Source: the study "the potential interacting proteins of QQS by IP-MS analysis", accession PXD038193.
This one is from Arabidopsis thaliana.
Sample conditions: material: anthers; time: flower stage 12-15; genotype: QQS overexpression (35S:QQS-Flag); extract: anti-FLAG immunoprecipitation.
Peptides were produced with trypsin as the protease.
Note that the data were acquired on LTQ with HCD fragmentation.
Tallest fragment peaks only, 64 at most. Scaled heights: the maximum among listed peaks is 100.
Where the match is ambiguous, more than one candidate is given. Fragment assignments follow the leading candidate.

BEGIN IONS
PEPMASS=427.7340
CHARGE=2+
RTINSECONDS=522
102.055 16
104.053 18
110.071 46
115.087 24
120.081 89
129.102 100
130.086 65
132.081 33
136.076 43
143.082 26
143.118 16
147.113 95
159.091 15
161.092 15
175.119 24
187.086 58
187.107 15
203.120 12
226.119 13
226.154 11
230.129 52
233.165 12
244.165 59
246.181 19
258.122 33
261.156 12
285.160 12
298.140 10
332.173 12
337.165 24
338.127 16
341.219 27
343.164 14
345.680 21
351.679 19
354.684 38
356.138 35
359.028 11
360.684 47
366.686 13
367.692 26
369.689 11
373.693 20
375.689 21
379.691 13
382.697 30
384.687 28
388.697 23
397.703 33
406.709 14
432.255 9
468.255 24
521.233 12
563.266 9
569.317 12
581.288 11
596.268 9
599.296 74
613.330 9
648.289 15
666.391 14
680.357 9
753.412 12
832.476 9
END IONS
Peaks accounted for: 129.102 (y1-H2O) | 147.113 (y1) | 120.081 (imm. F) | 130.086 (y1-NH3) | 246.181 (y2) | 161.092 (a2) | 666.391 (y6) | 753.412 (y7)
Hits:
* TSVSFSVK (0.98)
Formula: C38H63N9O13; Precursor mass error: -1.3 ppm; Explained intensity: 25%; Backbone bonds with an ion: 4 of 7; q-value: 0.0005; Measured neutral mass: 853.453 Da; Order not fixed by the main ion series: V3-S6